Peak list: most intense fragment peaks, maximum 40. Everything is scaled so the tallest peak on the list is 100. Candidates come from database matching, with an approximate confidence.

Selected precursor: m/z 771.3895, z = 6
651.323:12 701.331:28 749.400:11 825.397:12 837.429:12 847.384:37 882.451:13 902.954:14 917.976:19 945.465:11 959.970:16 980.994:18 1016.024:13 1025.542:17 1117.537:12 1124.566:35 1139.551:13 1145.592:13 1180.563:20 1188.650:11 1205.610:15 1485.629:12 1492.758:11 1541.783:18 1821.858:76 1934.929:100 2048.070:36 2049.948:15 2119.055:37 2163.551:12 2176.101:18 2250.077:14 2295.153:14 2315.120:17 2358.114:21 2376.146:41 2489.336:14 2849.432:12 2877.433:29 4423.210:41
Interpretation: SIVDYKPNLDLLEQQHQLIQEALIFDNKHTNYTM[Oxidation]EHIR
Conf.: possible, 60%
Observed mass: 4622.293 Da
Marked peaks:
701.331,y5
1124.566,y18++
1145.592,b10
1180.563,y9
1188.650,b20++
1541.783,parent+++
1821.858,y14
1934.929,y15
2119.055,y17
2358.114,y19-H2O
2376.146,y19
2849.432,y23-H2O
4423.210,y36

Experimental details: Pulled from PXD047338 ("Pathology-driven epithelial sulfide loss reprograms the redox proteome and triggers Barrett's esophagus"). In terms of species, the sample is from Homo sapiens. Experimental condition: material: esophageal biopsy. Protease: trypsin. The instrument used was timsTOF Pro 2.